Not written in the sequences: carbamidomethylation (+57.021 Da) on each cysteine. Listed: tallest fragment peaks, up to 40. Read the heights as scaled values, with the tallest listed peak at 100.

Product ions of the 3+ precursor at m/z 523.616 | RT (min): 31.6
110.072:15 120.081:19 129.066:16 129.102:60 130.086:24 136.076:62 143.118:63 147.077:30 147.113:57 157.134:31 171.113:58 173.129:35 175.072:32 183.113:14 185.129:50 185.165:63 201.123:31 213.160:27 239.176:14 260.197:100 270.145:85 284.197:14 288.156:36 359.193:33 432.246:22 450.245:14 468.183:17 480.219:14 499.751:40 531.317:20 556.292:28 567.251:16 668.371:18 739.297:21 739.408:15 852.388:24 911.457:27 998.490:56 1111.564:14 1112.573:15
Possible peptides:
- SSIAVLSGDAHVGDLK | 0.99
Modifications: none
Chemical formula: C67H113N19O24
Monoisotopic mass: 1567.8206 Da
Bond coverage: 12 of 15
Taxon: Salmo salar
Precursor neutral mass: 1567.826 Da
Residues the ladder does not order: G8-D9, G13-D14
Peak assignments:
110.07  immonium H
129.10  y1-H2O
130.09  y1-NH3
143.12  AV-CO internal
147.08  a2
147.11  y1
157.13  IA-CO internal
171.11  AV internal
173.13  SI-CO internal
175.07  b2
183.11  SI-H2O internal
185.13  IA internal
185.17  VL-CO internal
201.12  SI internal
213.16  VL internal
260.20  y2
270.15  b3-H2O
284.20  IAV internal
288.16  b3
359.19  b4
432.25  y4
499.75  y10++
531.32  y5
556.29  y11++
668.37  y6
739.41  y7
911.46  y9
998.49  y10
1111.56  y11
1112.57  y11 iso1

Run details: The origin of the sample is Salmo salar. Sample details: material: blood serum. Proteins were digested with trypsin. Fragment spectra were generated by HCD and measured on Q Exactive.